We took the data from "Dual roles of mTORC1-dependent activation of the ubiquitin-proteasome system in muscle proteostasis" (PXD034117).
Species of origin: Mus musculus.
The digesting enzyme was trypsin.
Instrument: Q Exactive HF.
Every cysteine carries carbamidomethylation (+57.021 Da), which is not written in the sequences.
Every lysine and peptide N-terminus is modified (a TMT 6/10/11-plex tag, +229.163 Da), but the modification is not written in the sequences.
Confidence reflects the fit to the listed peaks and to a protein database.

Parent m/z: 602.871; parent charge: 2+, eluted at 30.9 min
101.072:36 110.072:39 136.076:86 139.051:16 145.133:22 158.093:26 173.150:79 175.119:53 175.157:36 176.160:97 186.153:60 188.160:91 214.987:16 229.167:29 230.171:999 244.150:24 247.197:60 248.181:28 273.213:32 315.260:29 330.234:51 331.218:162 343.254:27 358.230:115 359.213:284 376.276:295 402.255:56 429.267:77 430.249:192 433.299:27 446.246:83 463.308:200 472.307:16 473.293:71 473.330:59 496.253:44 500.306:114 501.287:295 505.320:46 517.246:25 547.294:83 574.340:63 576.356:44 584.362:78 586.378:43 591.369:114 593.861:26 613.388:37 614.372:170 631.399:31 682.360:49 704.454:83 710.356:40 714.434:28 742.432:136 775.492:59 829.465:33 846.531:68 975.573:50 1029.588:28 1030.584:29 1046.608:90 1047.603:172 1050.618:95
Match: EAALQSK (firm)
Mods: only the fixed ones; Calculated mass: 1203.7229 Da; Matched intensity: 59%; Bond coverage: 6 of 6; Protein: FYVE and coiled-coil domain-containing protein 1 (Fyco1, Q8VDC1); Protein positions: 663-669; Precursor neutral mass: 1203.727 Da; Stretches of unproven order: none
Fragment ions: 101.072: immonium Q | 230.171: tag ion | 331.218: a1+ | 359.213: b1+ | 376.276: y1+ | 402.255: a2+ | 430.249: b2+ | 463.308: y2+ | 473.293: a3+ | 501.287: b3+ | 574.340: y3-NH3+ | 586.378: a4+ | 591.369: y3+ | 593.861: precursor-H2O++ | 614.372: b4+ | 704.454: y4+ | 714.434: a5+ | 742.432: b5+ | 775.492: y5+ | 829.465: b6+ | 846.531: y6+